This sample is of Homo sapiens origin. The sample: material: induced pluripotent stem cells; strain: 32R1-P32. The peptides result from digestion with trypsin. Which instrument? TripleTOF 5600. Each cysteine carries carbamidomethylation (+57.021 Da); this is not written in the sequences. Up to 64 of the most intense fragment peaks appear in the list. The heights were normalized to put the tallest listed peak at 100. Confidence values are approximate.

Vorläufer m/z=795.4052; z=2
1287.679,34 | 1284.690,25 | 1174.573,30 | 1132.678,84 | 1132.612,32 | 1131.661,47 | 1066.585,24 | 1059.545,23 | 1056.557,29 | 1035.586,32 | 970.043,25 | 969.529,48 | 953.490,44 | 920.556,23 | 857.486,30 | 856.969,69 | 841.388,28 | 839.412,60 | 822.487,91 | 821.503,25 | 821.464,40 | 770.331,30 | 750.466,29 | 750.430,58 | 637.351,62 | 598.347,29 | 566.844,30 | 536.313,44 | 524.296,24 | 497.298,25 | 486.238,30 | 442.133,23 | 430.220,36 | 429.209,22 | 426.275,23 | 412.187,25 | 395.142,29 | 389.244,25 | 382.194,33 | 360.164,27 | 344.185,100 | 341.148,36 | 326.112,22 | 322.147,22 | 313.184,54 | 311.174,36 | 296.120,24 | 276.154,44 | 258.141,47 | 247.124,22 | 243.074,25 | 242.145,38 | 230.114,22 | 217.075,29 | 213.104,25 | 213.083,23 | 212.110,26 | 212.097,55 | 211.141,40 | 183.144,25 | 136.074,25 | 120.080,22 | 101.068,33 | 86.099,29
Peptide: [Gln->pyro-Glu]-QMTDPNVALTFLEK
Confidence in the match: 0.99
Chemical formula: C71H112N16O23S; Monoisotopic mass: 1588.7807 Da; Precursor error: +9.5 ppm; Explained intensity: 23%; Protein match: 26S proteasome non-ATPase regulatory subunit 13 (PSMD13, Q9UNM6); Position in protein: 86-99; Taxon: Homo sapiens; Neutral mass: 1588.796 Da
Marked peaks:
1287.679,34 unknown | 1284.690,25 unknown | 1174.573,30 unknown | 1132.678,84 unknown | 1132.612,32 unknown | 1131.661,47 y10 | 1066.585,24 unknown | 1059.545,23 unknown | 1056.557,29 unknown | 1035.586,32 unknown | 970.043,25 unknown | 969.529,48 unknown | 953.490,44 unknown | 920.556,23 y8 | 857.486,30 unknown | 856.969,69 unknown | 841.388,28 unknown | 839.412,60 unknown | 822.487,91 unknown | 821.503,25 unknown | 821.464,40 y7 | 770.331,30 unknown | 750.466,29 unknown | 750.430,58 y6 | 637.351,62 y5 | 598.347,29 unknown | 566.844,30 unknown | 536.313,44 y4 | 524.296,24 unknown | 497.298,25 unknown | 486.238,30 unknown | 442.133,23 b4-NH3 | 430.220,36 unknown | 429.209,22 unknown | 426.275,23 unknown | 412.187,25 unknown | 395.142,29 unknown | 389.244,25 y3 | 382.194,33 unknown | 360.164,27 unknown | 344.185,100 unknown | 341.148,36 unknown | 326.112,22 b3-H2O | 322.147,22 unknown | 313.184,54 unknown | 311.174,36 int. PNV | 296.120,24 unknown | 276.154,44 y2 | 258.141,47 y2-H2O | 247.124,22 unknown | 243.074,25 unknown | 242.145,38 unknown | 230.114,22 unknown | 217.075,29 unknown | 213.104,25 unknown | 213.083,23 unknown | 212.110,26 unknown | 212.097,55 unknown | 211.141,40 unknown | 183.144,25 unknown | 136.074,25 unknown | 120.080,22 Imm-F | 101.068,33 unknown | 86.099,29 Imm-L/I